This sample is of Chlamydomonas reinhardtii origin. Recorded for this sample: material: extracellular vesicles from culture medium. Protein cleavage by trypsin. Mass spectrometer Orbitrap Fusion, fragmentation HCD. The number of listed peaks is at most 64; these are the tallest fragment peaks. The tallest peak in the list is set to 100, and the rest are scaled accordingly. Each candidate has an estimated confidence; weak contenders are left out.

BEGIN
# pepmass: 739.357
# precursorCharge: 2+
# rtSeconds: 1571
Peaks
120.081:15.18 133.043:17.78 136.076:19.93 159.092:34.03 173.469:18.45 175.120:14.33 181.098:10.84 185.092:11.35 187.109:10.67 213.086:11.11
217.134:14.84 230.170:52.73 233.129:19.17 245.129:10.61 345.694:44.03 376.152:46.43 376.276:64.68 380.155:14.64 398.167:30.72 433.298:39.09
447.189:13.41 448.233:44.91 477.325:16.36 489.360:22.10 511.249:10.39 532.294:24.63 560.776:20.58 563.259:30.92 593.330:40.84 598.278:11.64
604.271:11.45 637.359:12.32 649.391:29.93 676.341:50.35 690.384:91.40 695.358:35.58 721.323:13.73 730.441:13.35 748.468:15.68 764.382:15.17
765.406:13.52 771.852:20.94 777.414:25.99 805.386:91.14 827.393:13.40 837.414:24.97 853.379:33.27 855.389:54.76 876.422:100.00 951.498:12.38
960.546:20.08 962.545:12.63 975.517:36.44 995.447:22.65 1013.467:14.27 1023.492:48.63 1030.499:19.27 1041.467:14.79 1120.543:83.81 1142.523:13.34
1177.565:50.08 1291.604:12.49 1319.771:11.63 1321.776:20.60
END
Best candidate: VSNGPFAEIDSWR (confidence 99%)
Chemical formula: C66H96N18O21; Calculated monoisotopic mass: 1476.6997 Da; Matched intensity: 35%; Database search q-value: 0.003; Protein: Uncharacterized protein (CHLRE_10g463370v5, A0A2K3DC16); Protein's organism: Chlamydomonas reinhardtii; Precursor neutral mass: 1476.699 Da
Fragment ions:
175.12	y1+
448.23	y3+
563.26	y4+
676.34	y5+
805.39	y6+
876.42	y7+
1023.49	y8+
1120.54	y9+
560.78	y9++
1177.57	y10+
1291.60	y11+
187.11	b2+
1013.47	b10-NH3+
120.08	immonium F
159.09	immonium W